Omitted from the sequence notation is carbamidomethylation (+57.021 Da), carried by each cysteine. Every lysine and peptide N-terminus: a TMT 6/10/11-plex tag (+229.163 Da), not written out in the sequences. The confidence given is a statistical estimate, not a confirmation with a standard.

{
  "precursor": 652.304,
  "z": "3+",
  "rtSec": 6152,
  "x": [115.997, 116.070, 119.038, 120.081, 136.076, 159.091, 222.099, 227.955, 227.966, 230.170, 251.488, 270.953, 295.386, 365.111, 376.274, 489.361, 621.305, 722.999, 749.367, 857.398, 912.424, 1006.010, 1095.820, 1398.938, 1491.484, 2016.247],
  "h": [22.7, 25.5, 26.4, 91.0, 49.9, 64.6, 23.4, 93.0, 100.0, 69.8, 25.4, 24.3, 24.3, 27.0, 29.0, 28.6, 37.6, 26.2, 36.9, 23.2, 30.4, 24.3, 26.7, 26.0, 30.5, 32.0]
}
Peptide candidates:
  EFDQYWVECFFR [90%]
Calculated monoisotopic mass: 1953.8923 Da; Explained intensity: 40%; Cleavages seen: 4 of 11; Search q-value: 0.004; Precursor neutral mass: 1953.890 Da
Assigned peaks:
imm(F): 120.081
imm(Y): 136.076
imm(W): 159.091
tag ion: 230.170
b3: 621.305
b4: 749.367
y6: 857.398
b5: 912.424

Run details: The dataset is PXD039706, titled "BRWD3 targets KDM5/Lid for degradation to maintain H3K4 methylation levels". Species of origin: Drosophila melanogaster. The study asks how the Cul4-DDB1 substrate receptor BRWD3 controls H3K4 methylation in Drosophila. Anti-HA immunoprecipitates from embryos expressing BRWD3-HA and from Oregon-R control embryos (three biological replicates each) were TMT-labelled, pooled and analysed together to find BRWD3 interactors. Experimental condition: material: embryos; time: 18-24 h after egg laying; extract: anti-HA immunoprecipitation; mixed conditions: BRWD3-HA IP and Oregon-R control IP, 3 replicates each. Proteins were cut into peptides with trypsin. Instrument: Orbitrap Fusion (fragmentation by HCD).